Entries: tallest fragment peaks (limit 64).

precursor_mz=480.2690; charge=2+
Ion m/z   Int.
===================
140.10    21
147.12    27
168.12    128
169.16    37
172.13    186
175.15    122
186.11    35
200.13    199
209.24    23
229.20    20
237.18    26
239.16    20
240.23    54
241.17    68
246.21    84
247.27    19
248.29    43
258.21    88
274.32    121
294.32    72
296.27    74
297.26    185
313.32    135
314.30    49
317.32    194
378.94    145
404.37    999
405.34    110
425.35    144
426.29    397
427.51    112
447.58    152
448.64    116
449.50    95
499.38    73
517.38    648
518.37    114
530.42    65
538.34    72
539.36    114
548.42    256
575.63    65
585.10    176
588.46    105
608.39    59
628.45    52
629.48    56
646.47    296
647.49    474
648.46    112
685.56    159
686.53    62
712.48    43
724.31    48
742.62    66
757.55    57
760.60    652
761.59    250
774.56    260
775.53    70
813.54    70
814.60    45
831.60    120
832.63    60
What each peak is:
y1 +K 147.12
y2 +T 248.29
y4 +YH 548.42
y5 +V 647.49
y6 +I 760.60
y7 +A 831.60
b2 +[Carbamidomethyl]-AA 200.13
b3 +I 313.32
b6 +VYH 712.48
y4-H2O 530.42
y5-H2O 629.48
y6-H2O 742.62
a2 172.13
y5 13C 648.46
y6 13C 761.59
y7 13C 832.63
Likeliest peptide: [Carbamidomethyl]-AAIVYHTK (likely)
Precursor neutral mass: 958.523 Da

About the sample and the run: organism=Homo sapiens. The proteins had been digested by trypsin. MS instrument: LTQ Orbitrap Velos. Fragment m/z values are accurate only to about 0.5.